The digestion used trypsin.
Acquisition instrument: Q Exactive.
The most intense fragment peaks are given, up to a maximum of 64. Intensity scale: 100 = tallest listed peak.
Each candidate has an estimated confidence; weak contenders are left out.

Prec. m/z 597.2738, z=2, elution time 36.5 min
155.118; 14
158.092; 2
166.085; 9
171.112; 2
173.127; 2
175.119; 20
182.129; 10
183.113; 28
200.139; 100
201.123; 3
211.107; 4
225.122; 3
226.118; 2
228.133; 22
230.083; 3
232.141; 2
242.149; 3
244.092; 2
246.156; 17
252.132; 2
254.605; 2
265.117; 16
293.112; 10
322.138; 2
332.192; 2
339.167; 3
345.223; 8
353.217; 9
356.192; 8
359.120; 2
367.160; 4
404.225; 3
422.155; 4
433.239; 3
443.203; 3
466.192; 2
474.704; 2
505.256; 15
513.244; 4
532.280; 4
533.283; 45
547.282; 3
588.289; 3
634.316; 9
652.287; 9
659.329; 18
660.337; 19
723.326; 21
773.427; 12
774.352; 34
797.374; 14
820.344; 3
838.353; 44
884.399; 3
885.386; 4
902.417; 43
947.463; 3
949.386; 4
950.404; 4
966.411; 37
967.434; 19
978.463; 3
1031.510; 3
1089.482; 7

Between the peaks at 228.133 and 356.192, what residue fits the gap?
Peak-to-peak difference 128.059; matches glutamine (Q), residue mass 128.059.

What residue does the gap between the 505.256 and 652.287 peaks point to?
The step is 147.031; methionine (M) with oxidation has residue mass 147.035 and matches it.

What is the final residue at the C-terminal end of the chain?
Residue: arginine (R).

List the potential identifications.
NLQDAM[+15.9949]QVCR
ID confidence: 99%

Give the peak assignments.
158.092 y1-NH3 | 175.119 y1 | 200.139 a2 | 211.107 b2-NH3 | 228.133 b2 | 242.149 int LQ | 244.092 int QD | 339.167 b3-NH3 | 356.192 b3 | 474.704 y8-H2O^2+ | 505.256 y4 | 588.289 y5-CH4SO | 652.287 y5 | 659.329 y6-CH4SO | 723.326 y6 | 774.352 y7-CH4SO | 820.344 y7-H2O | 838.353 y7 | 902.417 y8-CH4SO | 949.386 y8-NH3 | 966.411 y8

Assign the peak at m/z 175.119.
The signal at m/z 175.119 corresponds to y1, namely the last residue (R), charge 1+.

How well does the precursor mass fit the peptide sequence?
m/z (calc) = 597.2737; error = +0.1 ppm.